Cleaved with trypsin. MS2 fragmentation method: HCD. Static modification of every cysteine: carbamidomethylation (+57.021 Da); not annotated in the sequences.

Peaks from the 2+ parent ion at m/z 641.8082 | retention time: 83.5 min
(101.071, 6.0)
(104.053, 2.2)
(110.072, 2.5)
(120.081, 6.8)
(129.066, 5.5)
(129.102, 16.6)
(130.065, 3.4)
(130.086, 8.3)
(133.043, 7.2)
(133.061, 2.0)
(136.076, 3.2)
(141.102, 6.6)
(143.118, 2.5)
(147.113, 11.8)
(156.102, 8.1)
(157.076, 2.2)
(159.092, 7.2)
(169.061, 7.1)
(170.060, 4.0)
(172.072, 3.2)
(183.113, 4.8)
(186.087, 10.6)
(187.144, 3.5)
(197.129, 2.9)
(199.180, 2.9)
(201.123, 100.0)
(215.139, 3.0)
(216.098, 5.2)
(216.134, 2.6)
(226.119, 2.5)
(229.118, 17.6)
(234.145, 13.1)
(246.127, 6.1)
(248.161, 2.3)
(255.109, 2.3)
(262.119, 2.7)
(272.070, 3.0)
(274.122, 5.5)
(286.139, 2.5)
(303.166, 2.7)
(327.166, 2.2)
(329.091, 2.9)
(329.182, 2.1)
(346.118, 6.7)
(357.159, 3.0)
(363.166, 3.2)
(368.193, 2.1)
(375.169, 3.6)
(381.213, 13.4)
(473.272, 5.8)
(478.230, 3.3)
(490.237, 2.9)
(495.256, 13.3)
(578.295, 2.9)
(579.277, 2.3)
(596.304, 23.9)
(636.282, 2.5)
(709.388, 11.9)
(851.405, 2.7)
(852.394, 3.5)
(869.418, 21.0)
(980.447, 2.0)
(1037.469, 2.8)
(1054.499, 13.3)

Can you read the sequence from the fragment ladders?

The precursor, m/z 641.8082 with charge state 2+, has neutral mass 1281.602 Da.

y series read C-terminus first; origin at water plus a proton (19.018):
y1 147.113: +128.095 = K
y2 234.145: +87.032 = S
y3 381.213: +147.068 = F
y4 495.256: +114.043 = N
y5 596.304: +101.048 = T
y6 709.388: +113.084 = L/I
y7 869.418: +160.030 = C(+57.02)
y9 1054.499: +185.081 = perhaps A + N, or G + Q (order unknown)
MH+ exceeds the last y ion by 228.11, corresponding to perhaps D + L/I, or E + V, or M + P (order unknown)

The b ions, taken from the N-terminus, build up from a proton (1.007):
b2 229.118: +228.111 = perhaps D + L/I, or E + V, or M + P (order unknown)
b3 286.139: +57.021 = G

From b 286.139, y 869.418 and the neutral mass: 128.06 = Q

Sequence with mass gaps: (228.111 Da)GQCLTNFSK. L = Leu or Ile.

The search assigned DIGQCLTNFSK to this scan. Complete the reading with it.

228.111 Da is DI, whose residues add up to 228.111.
The whole peptide comes to 1281.602 Da, against 1281.602 measured.

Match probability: 0.99
Peak annotations: 101.071: imm. Q, 120.081: imm. F, 129.102: y1-H2O, 130.086: y1-NH3, 133.043: imm. C(cam), 147.113: y1, 186.087: int. GQ, 187.144: int. LT-CO, 197.129: int. LT-H2O, 201.123: a2, 215.139: int. LT, 216.098: int. TN, 216.134: y2-H2O, 229.118: b2, 234.145: y2, 246.127: int. CL-CO, 262.119: int. NF, 274.122: int. CL, 286.139: b3, 329.182: int. LTN, 346.118: int. GQC, 357.159: int. CLT-H2O, 363.166: int. TNF, 375.169: int. CLT, 381.213: y3, 478.230: y4-NH3, 490.237: y8-H2O^2, 495.256: y4, 578.295: y5-H2O, 579.277: y5-NH3, 596.304: y5, 709.388: y6, 851.405: y7-H2O, 852.394: y7-NH3, 869.418: y7, 980.447: y8-NH3, 1037.469: y9-NH3, 1054.499: y9